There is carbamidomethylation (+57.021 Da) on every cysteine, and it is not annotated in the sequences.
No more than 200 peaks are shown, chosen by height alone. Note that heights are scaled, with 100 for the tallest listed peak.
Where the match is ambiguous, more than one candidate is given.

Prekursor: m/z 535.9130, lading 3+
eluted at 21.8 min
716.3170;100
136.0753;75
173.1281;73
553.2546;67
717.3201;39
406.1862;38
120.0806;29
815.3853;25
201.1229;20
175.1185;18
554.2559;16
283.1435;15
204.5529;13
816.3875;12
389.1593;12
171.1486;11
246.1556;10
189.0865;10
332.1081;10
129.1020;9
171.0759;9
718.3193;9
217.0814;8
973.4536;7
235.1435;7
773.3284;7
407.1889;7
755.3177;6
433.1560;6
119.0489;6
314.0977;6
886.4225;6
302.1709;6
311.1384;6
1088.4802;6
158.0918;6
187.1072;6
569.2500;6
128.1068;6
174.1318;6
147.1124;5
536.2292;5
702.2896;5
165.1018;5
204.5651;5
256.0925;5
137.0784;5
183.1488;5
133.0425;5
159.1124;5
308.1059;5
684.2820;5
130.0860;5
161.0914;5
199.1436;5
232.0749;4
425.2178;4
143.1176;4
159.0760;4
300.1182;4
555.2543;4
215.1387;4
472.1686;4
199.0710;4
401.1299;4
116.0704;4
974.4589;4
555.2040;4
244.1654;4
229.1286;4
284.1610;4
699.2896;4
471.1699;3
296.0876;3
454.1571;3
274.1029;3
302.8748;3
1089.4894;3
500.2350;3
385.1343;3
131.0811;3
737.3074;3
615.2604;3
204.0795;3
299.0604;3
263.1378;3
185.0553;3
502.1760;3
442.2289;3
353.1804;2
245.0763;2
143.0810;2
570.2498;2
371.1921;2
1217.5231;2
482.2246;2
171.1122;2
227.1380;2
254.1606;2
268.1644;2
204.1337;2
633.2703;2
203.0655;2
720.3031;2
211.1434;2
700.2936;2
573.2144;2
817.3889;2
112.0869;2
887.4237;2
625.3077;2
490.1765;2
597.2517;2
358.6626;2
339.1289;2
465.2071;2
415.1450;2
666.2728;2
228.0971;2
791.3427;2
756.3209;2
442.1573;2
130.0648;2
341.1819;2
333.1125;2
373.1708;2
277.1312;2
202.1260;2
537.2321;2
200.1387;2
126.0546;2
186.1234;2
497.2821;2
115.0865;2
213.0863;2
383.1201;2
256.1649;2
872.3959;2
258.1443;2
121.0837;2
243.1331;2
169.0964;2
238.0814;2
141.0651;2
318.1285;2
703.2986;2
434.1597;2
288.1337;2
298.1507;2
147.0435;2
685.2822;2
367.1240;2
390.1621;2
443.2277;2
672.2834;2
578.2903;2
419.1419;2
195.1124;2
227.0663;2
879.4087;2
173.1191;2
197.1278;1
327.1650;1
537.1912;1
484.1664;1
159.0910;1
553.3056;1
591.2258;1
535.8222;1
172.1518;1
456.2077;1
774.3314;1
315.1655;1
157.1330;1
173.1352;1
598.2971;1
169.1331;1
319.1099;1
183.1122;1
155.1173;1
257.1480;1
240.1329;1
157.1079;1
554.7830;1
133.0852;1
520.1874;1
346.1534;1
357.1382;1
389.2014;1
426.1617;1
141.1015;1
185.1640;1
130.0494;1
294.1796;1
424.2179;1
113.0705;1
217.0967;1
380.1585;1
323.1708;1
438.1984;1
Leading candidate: SLTSEDSAVYFCAR (0.99)
Mods: only the fixed ones | Molecular formula: C68H104N18O25S | Monoisotopic mass: 1604.7141 Da | Error: +1.9 ppm | Explained intensity: 75% | Cleavages seen: 12 of 13 | Neutral mass: 1604.717 Da
Marked peaks:
y1 +R 175.12
y2 +A 246.16
y3 +C 406.19
y4 +F 553.25
y4^2 277.13
y5 +Y 716.32
y5^2 358.66
y6 +V 815.39
y7 +A 886.42
y8 +S 973.45
y9 +D 1088.48
y10 +E 1217.52
b2 +SL 201.12
b3 +T 302.17
b4 +S 389.20
b6 +ED 633.27
b7 +S 720.30
b8 +A 791.34
y1-H2O 157.11
y1-NH3 158.09
y2-NH3 229.13
y3-NH3 389.16
y5-NH3 699.29
b2-H2O 183.11
b3-H2O 284.16
b4-H2O 371.19
b5-H2O 500.24
b6-H2O 615.26
b7-H2O 702.29
b8-H2O 773.33
b9-H2O 872.40
a2 173.13
int(SA-CO) 131.08
int(SA-H2O) 141.07
int(AV-CO) 143.12
int(SA) 159.08
int(TS-CO) 161.09
int(TS-H2O) 171.08
int(AV) 171.11
int(DS-H2O) 185.06
int(TS) 189.09
int(LT-H2O) 197.13
int(SE-H2O) 199.07
int(DS) 203.07
int(CA-CO) 204.08
int(LT) 215.14
int(SE) 217.08
int(ED-H2O) 227.07
int(CA) 232.07
int(VY-CO) 235.14
int(SAV-H2O) 240.13
int(ED) 245.08
int(DSA-H2O) 256.09
int(SAV) 258.14
int(VY) 263.14
int(DSA) 274.10
int(YF-CO) 283.14
int(TSE-H2O) 300.12
int(FC) 308.11
int(YF) 311.14
int(SED-H2O) 314.10
int(TSE) 318.13
int(SED) 332.11
int(DSAV) 373.17
int(SEDS) 419.14
int(TSED) 433.16
int(YFC) 471.17
R-NH3 immonium 112.09
F immonium 120.08
C(cam) immonium 133.04
Y immonium 136.08
F immonium 13C 121.08
Y immonium 13C 137.08
a2 13C 174.13
b2 13C 202.13
int(SED) 13C 333.11
y3-NH3 13C 390.16
y3 13C 407.19
int(TSED) 13C 434.16
y4 13C 554.26
y4 13C2 555.25
y5-NH3 13C 700.29
b7-H2O 13C 703.30
y5 13C 717.32
y5 13C2 718.32
b8-H2O 13C 774.33
y6 13C 816.39
y6 13C2 817.39
y7 13C 887.42
y8 13C 974.46
y9 13C 1089.49

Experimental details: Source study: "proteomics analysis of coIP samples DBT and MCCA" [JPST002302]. The origin of the sample is Mus musculus. The sample: genotype: wild type; treatment: IgG control pull-down. enzyme=trypsin. Fragmentation was carried out by HCD, with Q Exactive as the instrument.